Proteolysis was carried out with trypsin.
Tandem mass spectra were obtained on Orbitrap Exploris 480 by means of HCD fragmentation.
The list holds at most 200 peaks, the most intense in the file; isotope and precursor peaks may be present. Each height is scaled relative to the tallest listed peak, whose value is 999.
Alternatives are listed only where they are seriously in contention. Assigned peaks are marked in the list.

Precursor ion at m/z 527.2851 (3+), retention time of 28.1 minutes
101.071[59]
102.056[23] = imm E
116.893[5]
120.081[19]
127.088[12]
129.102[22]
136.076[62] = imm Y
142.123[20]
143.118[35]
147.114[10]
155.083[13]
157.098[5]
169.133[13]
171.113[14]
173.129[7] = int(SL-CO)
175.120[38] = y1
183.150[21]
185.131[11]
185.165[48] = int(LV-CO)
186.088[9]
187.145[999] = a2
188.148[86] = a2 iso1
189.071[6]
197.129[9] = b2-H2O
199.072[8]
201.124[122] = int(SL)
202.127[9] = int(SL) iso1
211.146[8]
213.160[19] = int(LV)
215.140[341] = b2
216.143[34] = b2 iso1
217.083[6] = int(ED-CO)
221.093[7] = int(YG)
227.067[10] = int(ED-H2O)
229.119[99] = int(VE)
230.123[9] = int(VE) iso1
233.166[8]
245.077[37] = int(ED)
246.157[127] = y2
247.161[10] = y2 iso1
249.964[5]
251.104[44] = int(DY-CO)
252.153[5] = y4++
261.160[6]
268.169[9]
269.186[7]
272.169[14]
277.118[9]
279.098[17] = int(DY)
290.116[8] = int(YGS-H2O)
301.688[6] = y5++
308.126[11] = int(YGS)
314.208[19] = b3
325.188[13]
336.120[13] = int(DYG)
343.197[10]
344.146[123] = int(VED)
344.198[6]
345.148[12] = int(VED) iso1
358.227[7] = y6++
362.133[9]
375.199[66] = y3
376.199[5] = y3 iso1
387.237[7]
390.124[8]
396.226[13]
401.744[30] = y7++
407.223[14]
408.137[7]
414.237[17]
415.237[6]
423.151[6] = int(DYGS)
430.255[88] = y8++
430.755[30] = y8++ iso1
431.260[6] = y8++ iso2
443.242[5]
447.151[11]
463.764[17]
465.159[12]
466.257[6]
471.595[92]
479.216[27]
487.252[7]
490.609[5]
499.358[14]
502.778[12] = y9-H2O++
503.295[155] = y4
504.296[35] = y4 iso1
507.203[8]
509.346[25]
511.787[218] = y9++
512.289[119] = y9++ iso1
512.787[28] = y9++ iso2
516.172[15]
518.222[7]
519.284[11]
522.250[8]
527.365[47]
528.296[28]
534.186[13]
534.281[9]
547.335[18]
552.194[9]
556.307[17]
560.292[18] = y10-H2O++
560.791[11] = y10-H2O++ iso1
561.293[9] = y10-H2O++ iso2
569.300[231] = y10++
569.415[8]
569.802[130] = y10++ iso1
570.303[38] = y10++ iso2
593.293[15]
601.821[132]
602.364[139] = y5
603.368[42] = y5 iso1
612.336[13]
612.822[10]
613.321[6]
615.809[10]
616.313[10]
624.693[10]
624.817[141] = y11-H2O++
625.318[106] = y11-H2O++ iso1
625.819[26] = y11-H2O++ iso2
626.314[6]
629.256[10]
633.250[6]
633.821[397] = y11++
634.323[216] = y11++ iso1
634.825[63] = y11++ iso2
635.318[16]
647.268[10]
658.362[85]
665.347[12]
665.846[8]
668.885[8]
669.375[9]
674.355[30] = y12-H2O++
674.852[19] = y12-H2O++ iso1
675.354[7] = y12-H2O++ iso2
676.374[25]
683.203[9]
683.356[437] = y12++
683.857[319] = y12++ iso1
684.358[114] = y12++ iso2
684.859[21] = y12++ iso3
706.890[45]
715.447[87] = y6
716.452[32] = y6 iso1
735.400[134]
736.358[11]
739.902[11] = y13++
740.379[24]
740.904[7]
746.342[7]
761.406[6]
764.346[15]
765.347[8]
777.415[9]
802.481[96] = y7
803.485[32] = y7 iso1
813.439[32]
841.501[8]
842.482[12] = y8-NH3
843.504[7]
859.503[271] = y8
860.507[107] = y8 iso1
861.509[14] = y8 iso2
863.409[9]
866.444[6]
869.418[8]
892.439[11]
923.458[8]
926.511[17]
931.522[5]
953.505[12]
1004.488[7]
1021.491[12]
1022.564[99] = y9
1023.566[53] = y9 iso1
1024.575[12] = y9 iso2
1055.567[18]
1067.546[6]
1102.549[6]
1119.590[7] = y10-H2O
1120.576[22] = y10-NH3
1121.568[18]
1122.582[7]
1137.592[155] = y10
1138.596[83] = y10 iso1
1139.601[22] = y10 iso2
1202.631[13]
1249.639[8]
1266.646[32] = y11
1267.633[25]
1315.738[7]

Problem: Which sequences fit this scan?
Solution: TLVEDYGSLVKEAR - confident

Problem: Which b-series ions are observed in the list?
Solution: b2 and b3.

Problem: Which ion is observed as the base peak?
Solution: mz=187.145; ion=a2; description=the first 2 residues (TL), charge 1+, minus CO

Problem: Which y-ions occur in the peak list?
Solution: y1, y2, y3, y4, y5, y6, y7, y8, y9, y10, y11, y12 and y13.

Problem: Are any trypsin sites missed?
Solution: Cleavage was missed after K11, for a total of 1.